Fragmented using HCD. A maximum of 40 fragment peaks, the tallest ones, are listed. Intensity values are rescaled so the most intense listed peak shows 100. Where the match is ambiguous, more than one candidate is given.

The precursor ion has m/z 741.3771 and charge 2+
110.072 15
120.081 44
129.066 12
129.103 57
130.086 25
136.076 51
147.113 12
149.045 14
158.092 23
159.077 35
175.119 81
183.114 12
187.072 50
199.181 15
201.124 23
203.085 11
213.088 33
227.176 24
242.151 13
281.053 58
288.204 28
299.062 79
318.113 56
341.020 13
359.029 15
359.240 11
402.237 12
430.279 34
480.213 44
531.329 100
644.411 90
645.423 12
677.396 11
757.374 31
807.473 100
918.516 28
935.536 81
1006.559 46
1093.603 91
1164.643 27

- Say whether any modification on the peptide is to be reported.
  Negative.

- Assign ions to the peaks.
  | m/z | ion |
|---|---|
| 136.076 | immonium Y |
| 158.092 | y1-17 |
| 159.077 | a2 |
| 175.119 | y1 |
| 187.072 | b2 |
| 203.085 | internal MA |
| 288.204 | y2 |
| 318.113 | b3 |
| 359.240 | y3 |
| 430.279 | y4 |
| 531.329 | y5 |
| 644.411 | y6 |
| 807.473 | y7 |
| 918.516 | y8-17 |
| 935.536 | y8 |
| 1093.603 | y10 |
| 1164.643 | y11 |

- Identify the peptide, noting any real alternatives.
  GEMASAQYITAALR
Conf.: 0.99
Competing matches: n/a

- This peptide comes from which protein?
  Ubiquitin carboxyl-terminal hydrolase 14 (USP14, P54578), residues 144 to 157.